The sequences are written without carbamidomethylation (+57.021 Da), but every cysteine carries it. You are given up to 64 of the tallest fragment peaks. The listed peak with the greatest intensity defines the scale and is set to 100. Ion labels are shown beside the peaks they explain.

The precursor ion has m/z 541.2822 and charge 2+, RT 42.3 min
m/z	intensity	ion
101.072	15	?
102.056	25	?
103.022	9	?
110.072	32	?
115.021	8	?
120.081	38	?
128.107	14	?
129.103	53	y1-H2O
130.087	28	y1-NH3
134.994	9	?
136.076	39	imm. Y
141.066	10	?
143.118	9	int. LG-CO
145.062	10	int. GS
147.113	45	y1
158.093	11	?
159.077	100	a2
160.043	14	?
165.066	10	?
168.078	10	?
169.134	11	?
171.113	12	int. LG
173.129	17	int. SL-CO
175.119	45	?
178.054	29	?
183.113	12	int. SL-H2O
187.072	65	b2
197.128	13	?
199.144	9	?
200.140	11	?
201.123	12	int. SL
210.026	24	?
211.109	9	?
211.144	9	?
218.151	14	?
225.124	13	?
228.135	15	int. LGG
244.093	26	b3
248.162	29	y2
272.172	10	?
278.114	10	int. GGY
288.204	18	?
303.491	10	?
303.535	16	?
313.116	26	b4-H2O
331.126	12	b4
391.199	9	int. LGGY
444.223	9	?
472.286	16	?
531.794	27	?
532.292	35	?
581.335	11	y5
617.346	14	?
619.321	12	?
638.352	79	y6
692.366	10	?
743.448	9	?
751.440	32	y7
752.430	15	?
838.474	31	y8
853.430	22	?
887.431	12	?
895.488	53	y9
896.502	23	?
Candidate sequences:
* DAGSLGGYITK	high, 99%
Modified residues: none
Calculated mass: 1080.5451 Da
Matched intensity: 53%
Bonds covered: 7 of 10
Measured neutral mass: 1080.550 Da

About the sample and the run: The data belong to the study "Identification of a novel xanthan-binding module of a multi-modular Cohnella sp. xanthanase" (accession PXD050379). The sample analysed here came from Cohnella sp. Sample conditions: strain: 56 VKM B-36720; genome: JAZDQE000000000; material: culture supernatant (secretome); extract: in-gel tryptic digest. Proteins were cut into peptides with trypsin. The instrument in this experiment was Q Exactive HF; ions were fragmented by HCD.